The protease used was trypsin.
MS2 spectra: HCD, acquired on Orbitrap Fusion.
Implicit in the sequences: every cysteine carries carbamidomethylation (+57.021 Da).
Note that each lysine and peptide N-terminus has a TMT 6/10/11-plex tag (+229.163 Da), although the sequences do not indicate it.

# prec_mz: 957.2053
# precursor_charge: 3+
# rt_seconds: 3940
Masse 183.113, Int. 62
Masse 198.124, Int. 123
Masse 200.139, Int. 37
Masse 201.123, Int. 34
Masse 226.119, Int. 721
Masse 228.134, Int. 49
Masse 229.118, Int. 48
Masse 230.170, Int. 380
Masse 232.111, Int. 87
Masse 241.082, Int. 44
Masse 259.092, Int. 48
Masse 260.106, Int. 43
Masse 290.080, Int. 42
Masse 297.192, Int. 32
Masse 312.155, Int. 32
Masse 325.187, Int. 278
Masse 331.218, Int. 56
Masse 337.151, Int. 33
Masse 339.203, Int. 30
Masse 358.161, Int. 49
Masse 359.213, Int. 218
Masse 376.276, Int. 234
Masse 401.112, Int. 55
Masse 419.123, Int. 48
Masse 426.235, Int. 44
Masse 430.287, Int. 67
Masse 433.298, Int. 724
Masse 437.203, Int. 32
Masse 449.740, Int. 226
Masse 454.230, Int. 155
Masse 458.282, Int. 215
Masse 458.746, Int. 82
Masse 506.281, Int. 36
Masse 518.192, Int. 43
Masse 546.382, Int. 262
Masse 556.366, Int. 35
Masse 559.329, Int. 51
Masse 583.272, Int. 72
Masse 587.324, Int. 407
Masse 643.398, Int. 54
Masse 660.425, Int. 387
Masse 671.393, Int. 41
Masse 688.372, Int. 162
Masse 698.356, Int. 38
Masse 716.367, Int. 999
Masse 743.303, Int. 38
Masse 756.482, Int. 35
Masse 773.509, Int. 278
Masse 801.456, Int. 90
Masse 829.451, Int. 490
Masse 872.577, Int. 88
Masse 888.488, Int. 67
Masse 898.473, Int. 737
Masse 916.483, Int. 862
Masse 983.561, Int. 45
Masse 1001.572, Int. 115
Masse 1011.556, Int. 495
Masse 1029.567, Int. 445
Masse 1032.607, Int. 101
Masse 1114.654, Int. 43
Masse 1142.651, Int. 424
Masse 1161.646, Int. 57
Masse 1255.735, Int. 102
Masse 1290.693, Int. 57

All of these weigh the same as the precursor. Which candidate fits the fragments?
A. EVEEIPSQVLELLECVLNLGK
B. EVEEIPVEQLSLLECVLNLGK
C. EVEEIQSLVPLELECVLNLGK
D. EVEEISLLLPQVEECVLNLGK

Candidate D. Matched b and y ions stand at 13 for A, 13 for B, 13 for C and 18 for D.

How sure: 0.99
Peak assignments: internal IS-18 (183.113); internal PQ-28 (198.124); internal QV-28 (200.139); internal IS (201.123); internal PQ (226.119); internal QV (228.134); internal VE (229.118); cleaved tag (230.170); internal CV-28 (232.111); internal EE-18 (241.082); internal EE (259.092); internal CV (260.106); internal EC (290.080); internal PQV (325.187); a1 (331.218); internal LPQ (339.203); internal VEE (358.161); b1 (359.213); y1 (376.276); internal EEC-18 (401.112); internal EEC (419.123); a2 (430.287); y2 (433.298); internal PQVE (454.230); b2 (458.282); internal VEEC (518.192); y3 (546.382); a3 (559.329); internal PQVEE (583.272); b3 (587.324); y4-17 (643.398); y4 (660.425); a4 (688.372); b4-18 (698.356); b4 (716.367); internal PQVEEC (743.303); y5-17 (756.482); y5 (773.509); a5 (801.456); b5 (829.451); y6 (872.577); a6 (888.488); b6-18 (898.473); b6 (916.483); a7 (1001.572); b7-18 (1011.556); b7 (1029.567); y7 (1032.607); a8 (1114.654); b8 (1142.651); y8 (1161.646); b9 (1255.735); y9 (1290.693)